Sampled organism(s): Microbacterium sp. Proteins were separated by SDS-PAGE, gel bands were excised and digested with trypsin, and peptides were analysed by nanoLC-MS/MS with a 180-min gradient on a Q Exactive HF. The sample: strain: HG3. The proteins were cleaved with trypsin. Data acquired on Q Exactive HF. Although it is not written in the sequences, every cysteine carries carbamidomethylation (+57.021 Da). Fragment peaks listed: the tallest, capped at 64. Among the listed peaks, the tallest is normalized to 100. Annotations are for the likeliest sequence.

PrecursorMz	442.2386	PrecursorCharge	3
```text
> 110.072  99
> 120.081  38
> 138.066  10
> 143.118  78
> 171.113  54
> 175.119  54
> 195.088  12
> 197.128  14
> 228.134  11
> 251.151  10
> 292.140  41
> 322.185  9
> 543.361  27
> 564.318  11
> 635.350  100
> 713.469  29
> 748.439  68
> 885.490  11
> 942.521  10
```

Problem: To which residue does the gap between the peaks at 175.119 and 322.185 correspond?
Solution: They sit 147.066 apart, and that matches phenylalanine (F) (residue mass 147.068).

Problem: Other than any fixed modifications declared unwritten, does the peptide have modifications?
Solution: No reportable modification.

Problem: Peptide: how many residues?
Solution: 12 residues long.

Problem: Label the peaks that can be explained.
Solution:
635.35  y5
110.07  immonium H
143.12  a2
748.44  y6
175.12  y1
171.11  b2
292.14  int. PGH
120.08  immonium F
195.09  int. GH
564.32  y4
885.49  y7
251.15  int. HI
942.52  y8
322.19  y2

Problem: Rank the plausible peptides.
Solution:
* LGDPGHIAELFR [0.99]